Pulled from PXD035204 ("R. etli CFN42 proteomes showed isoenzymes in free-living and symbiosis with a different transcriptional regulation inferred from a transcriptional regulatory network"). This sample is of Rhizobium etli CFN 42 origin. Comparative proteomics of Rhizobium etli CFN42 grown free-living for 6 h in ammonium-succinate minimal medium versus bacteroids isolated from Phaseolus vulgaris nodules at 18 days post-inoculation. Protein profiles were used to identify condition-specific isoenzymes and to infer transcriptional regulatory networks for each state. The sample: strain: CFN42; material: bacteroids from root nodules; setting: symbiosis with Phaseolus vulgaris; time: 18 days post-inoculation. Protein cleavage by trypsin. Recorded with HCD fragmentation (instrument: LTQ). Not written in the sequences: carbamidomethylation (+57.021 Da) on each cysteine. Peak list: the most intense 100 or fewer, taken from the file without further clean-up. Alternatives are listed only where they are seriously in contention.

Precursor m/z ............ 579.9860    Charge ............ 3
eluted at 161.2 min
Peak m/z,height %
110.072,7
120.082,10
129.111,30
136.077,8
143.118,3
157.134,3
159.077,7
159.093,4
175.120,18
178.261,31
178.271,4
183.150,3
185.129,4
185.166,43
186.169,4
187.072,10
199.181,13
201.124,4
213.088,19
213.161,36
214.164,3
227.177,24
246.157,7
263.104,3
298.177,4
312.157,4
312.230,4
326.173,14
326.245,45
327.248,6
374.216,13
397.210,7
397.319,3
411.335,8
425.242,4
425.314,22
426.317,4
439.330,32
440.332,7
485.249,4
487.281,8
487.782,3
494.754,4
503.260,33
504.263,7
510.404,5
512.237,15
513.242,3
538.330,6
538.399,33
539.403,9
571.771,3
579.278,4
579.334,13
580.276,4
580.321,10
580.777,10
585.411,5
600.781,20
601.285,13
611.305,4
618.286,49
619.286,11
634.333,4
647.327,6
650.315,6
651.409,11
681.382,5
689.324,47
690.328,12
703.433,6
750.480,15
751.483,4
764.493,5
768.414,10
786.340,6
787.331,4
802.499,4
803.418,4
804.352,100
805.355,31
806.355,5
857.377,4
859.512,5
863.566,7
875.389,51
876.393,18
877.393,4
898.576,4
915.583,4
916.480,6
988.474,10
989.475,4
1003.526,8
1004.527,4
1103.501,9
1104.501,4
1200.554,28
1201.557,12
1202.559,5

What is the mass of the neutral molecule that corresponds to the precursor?
The value is 1736.936 Da, the product of (m/z − 1.00728) and 3.

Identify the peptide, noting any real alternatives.
- LVLIVPDIADADEQAR (prob. 99%)

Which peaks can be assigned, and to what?
157.134 is IA-CO internal | 159.077 is AD-CO internal | 175.120 is y1+ | 185.129 is IA internal | 185.166 is a2+ | 186.169 is a2+ isotope | 187.072 is AD internal | 199.181 is LI-CO internal | 213.088 is PD internal | 213.161 is b2+ | 214.164 is b2+ isotope | 227.177 is LI internal | 246.157 is y2+ | 312.157 is VPD internal | 326.173 is PDI internal | 326.245 is b3+ | 327.248 is b3+ isotope | 374.216 is y3+ | 397.210 is PDIA internal | 411.335 is a4+ | 425.242 is IVPD internal | 425.314 is VLIV internal | 426.317 is VLIV internal isotope | 439.330 is b4+ | 440.332 is b4+ isotope | 485.249 is y4-H2O+ | 503.260 is y4+ | 504.263 is y4+ isotope | 510.404 is a5+ | 512.237 is PDIAD internal | 513.242 is PDIAD internal isotope | 538.399 is b5+ | 539.403 is b5+ isotope | 600.781 is y11++ | 601.285 is y11++ isotope | 618.286 is y5+ | 619.286 is y5+ isotope | 650.315 is y12++ | 689.324 is y6+ | 690.328 is y6+ isotope | 750.480 is b7+ | 751.483 is b7+ isotope | 786.340 is y7-H2O+ | 787.331 is y7-NH3+ | 804.352 is y7+ | 805.355 is y7+ isotope | 806.355 is y7+ 2nd isotope | 857.377 is y8-H2O+ | 863.566 is b8+ | 875.389 is y8+ | 876.393 is y8+ isotope | 877.393 is y8+ 2nd isotope | 988.474 is y9+ | 989.475 is y9+ isotope | 1103.501 is y10+ | 1104.501 is y10+ isotope | 1200.554 is y11+ | 1201.557 is y11+ isotope | 1202.559 is y11+ 2nd isotope

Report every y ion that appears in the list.
y1, y2, y3, y4, y5, y6, y7, y8, y9, y10, y11 and y12.